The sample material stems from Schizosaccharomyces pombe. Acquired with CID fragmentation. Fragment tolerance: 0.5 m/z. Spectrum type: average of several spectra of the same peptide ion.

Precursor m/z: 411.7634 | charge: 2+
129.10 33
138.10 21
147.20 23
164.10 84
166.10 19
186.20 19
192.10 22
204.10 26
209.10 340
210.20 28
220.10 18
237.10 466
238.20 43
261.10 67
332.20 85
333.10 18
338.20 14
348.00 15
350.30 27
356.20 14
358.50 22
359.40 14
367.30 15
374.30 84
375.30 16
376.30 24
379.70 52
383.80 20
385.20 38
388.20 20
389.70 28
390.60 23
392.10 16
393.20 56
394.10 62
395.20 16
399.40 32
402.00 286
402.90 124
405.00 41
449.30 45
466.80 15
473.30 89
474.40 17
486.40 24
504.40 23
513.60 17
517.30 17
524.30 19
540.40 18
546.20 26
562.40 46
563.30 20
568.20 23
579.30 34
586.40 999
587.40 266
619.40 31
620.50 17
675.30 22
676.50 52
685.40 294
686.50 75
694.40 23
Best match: HVLVLGGK
Estimated confidence: 99%
Mods: none; Molecular formula: C38H67N11O9; Monoisotopic mass: 821.5123 Da; Matched intensity: 68%; Protein: Cardiolipin synthase (CMP-forming) / mitochondrial hydrolase fusion protein (crd1, O13899)
Peaks accounted for:
129.10 33 y1-H2O
138.10 21 unknown
147.20 23 y1
164.10 84 unknown
166.10 19 unknown
186.20 19 unknown
192.10 22 unknown
204.10 26 y2
209.10 340 a2
210.20 28 unknown
220.10 18 unknown
237.10 466 b2
238.20 43 unknown
261.10 67 y3
332.20 85 b3-H2O
333.10 18 unknown
338.20 14 unknown
348.00 15 unknown
350.30 27 b3
356.20 14 unknown
358.50 22 unknown
359.40 14 unknown
367.30 15 unknown
374.30 84 y4
375.30 16 y4 isotope
376.30 24 unknown
379.70 52 unknown
383.80 20 unknown
385.20 38 unknown
388.20 20 unknown
389.70 28 unknown
390.60 23 unknown
392.10 16 unknown
393.20 56 unknown
394.10 62 unknown
395.20 16 unknown
399.40 32 unknown
402.00 286 unknown
402.90 124 unknown
405.00 41 unknown
449.30 45 b4
466.80 15 unknown
473.30 89 y5
474.40 17 y5 isotope
486.40 24 unknown
504.40 23 unknown
513.60 17 unknown
517.30 17 unknown
524.30 19 unknown
540.40 18 unknown
546.20 26 unknown
562.40 46 b5
563.30 20 b5 isotope
568.20 23 unknown
579.30 34 unknown
586.40 999 y6
587.40 266 y6 isotope
619.40 31 b6
620.50 17 b6 isotope
675.30 22 unknown
676.50 52 b7
685.40 294 y7
686.50 75 y7 isotope
694.40 23 unknown